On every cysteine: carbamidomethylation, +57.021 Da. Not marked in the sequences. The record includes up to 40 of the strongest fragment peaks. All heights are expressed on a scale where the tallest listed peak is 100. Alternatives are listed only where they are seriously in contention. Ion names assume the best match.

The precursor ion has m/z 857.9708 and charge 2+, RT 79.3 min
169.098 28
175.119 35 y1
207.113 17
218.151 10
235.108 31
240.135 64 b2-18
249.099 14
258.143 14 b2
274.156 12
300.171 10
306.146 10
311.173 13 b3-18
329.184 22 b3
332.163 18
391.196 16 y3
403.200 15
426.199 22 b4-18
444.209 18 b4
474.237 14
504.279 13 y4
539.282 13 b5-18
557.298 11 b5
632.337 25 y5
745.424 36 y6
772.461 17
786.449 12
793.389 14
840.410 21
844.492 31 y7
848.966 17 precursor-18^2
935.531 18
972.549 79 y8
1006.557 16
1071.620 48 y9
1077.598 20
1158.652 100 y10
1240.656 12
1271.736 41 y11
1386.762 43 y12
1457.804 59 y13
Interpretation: EKADLSVQVIQLSER
Reliability: 0.99
Calculated mass: 1713.9261 Da
Precursor error: +0.5 ppm
Cleavages seen: 12 of 14
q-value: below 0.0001
Protein match: Paramyosin (100174848, B3VTP0)
Protein's organism: Bombyx mori
Residues the ladder does not order: E1-K2, S13-E14

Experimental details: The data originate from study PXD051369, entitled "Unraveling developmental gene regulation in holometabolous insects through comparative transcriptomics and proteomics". Source species: Bombyx mori. Sample conditions: material: whole animal; time: pupa, day 3 post-pupation; stage: pupa. Proteolysis was carried out with trypsin. Instrument used: Orbitrap Exploris 480. Fragmentation used: HCD.